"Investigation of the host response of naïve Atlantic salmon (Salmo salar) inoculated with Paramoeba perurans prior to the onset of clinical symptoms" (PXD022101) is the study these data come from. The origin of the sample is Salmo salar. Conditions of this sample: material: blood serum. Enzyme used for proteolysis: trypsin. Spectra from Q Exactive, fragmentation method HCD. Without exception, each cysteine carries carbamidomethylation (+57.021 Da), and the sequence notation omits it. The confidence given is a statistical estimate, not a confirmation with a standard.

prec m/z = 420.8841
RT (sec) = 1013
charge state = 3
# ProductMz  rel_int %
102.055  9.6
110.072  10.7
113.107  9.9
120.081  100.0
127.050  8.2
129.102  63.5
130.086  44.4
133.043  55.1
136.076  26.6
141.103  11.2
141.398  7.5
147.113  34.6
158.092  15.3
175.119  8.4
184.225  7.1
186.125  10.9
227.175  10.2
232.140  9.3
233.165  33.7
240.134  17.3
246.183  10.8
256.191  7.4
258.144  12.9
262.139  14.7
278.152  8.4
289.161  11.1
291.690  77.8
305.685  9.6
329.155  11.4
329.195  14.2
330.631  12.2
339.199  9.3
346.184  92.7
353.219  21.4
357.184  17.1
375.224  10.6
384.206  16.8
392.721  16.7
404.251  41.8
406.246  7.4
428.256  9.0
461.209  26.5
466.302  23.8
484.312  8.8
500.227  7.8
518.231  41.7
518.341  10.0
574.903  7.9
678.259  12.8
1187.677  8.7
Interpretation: EKLLVCGDGGGR
Certainty: almost certain
Alternative assignments: none close
Mods: only the fixed ones; Calculated monoisotopic mass: 1259.6292 Da; Precursor mass error: +1.0 ppm; Bonds covered: 9 of 11; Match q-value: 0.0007; From protein: LOW QUALITY PROTEIN: complement factor I (cfi, A0ABM3EF61); Location: 219-230; Protein's organism: Salmo salar; Order taken from the database: E1-K2
Fragment matches:
ion	m/z
y1 +R	175.119
y2 +G	232.140
y3 +G	289.161
y4 +G	346.184
y5 +D	461.209
y6 +G	518.231
y7 +C	678.259
b2 +EK	258.144
b4 +LL	484.312
y1-NH3	158.092
y4-NH3	329.155
y7-H2O++	330.631
b2-H2O	240.134
b3-H2O	353.219
b4-H2O	466.302
a1	102.055
immonium C(cam)	133.043